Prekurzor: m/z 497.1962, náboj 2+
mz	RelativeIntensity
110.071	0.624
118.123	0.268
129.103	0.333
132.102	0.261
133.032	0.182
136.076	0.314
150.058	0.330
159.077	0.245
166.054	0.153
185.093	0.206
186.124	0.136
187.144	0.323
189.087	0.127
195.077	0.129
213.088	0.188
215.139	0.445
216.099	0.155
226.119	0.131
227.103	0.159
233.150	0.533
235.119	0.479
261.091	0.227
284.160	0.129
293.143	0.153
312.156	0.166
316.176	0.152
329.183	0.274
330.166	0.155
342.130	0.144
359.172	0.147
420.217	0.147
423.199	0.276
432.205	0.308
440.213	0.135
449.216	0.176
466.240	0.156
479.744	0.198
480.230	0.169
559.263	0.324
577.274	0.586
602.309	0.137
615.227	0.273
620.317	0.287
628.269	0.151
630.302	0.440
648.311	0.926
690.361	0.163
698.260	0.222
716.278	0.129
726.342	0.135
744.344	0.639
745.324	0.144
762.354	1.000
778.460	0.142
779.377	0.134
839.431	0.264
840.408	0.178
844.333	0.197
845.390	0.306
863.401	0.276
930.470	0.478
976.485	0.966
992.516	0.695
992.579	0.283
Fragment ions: 150.058 y1 +M, 213.088 b2 +DP, 342.130 b3 +E, 615.227 b6 +SGE, 716.278 b7 +T, 844.333 b8 +Q, 261.091 y2-NH3, 195.077 b2-H2O, 698.260 b7-H2O, 185.093 a2
Proposed peptides: {"DPESGETQM": "90%"}
Modified residues: none
Molecular formula: C38H60N10O19S
Calculated monoisotopic mass: 992.3757 Da
Backbone bonds with an ion: 5 of 8
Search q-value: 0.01
Observed mass: 992.378 Da
Apparently also in the isolation window: HPVDQANTL, charge 2, m/z 497.75; its peaks: 132.102 y1, 233.150 y2, 235.119 b2, 449.216 b4, 577.274 b5, 648.311 b6, 762.354 b7, 863.401 b8

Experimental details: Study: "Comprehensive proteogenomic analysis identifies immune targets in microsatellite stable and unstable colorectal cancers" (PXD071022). The sample analysed here came from Homo sapiens. Sample conditions: material: primary tumor tissue (large intestine); clinical group: colorectal adenocarcinoma; extract: HLA class I peptides (W6/32 immunoprecipitation). Proteolytic digestion was not part of the sample preparation. Measured on Orbitrap Ascend.